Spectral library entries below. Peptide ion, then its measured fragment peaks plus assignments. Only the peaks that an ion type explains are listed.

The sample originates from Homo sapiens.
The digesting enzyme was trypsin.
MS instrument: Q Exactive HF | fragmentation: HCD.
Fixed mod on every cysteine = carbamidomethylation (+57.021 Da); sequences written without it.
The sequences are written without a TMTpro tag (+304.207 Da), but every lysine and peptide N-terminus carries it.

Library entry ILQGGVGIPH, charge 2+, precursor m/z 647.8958
101.071=133 = Q immonium
110.072=1932 = H immonium
138.066=304 = y1-H2O
156.077=6235 = y1
214.119=123 = int. GGV
235.119=8202 = y2-H2O
253.130=9999 = y2
305.215=519 = tag ion
390.304=1039 = a1
418.299=2802 = b1
423.235=123 = y4
503.389=112 = a2
531.383=1769 = b2
631.449=195 = a3
659.442=1772 = b3
716.464=678 = b4
773.485=2274 = b5
844.559=721 = a6
872.554=1455 = b6
912.555=193 = b7-NH3
929.576=5786 = b7
1014.665=1023 = a8
1042.660=1335 = b8
Confidence in the match: near certain

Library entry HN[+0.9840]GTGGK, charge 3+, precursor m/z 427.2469
110.072=5966 = H immonium
115.051=658 = int. GG
159.077=1209 = int. GT
221.641=4307 = b1^2
226.163=874 = y1^2
279.154=2277 = b2^2
305.215=4194 = tag ion
307.664=3054 = b3^2
349.183=1579 = b4-H2O^2
353.214=890 = y5-H2O^2
414.278=3932 = a1
442.274=8393 = b1
451.320=4530 = y1
508.342=6258 = y2
557.301=1338 = b2
565.364=9999 = y3
614.323=765 = b3
666.412=1189 = y4
723.432=1368 = y5
838.461=949 = y6
Confidence in the match: near certain

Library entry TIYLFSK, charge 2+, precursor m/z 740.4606
305.215=5077 = tag ion
378.268=1205 = a1
406.262=9999 = b1
451.321=7523 = y1
491.352=1033 = a2
519.346=3847 = b2
538.353=4677 = y2
654.416=1000 = a3
682.411=5416 = b3
685.422=3746 = y3
795.495=4056 = b4
798.507=1955 = y4
942.566=2126 = b5
961.570=2044 = y5
Confidence in the match: near certain

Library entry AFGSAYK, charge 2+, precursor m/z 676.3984
305.215=6789 = tag ion
348.257=2595 = a1
376.252=7850 = b1
451.320=9999 = y1
495.326=1208 = a2
523.320=2960 = b2
580.339=1570 = b3
614.384=3889 = y2
639.380=1031 = a4
667.374=3116 = b4
685.422=2196 = y3
710.417=977 = a5
738.412=4072 = b5
772.452=1472 = y4
829.476=2927 = y5
873.478=1139 = a6
901.471=3016 = b6
976.546=3835 = y6
Confidence in the match: near certain

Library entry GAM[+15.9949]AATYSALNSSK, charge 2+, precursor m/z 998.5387
305.215=2077 = tag ion
362.236=1739 = b1
405.278=1018 = a2
433.274=2794 = b2
451.320=4036 = y1
516.311=1390 = b3-CH4SO
538.353=2598 = y2
580.309=1417 = b3
587.349=1691 = b4-CH4SO
625.385=3196 = y3
651.347=1342 = b4
658.385=1942 = b5-CH4SO
722.386=1876 = b5
739.428=3573 = y4
759.433=1725 = b6-CH4SO
823.433=1290 = b6
852.513=2189 = y5
922.496=795 = b7-CH4SO
923.554=1672 = y6
966.540=9999 = parent-CH4SO^2
1009.526=1031 = b8-CH4SO
1010.585=2900 = y7
1080.568=1043 = b9-CH4SO
1173.646=1977 = y8
1193.649=1299 = b10-CH4SO
1257.652=771 = b10
1274.694=1461 = y9
1345.732=995 = y10
Confidence in the match: near certain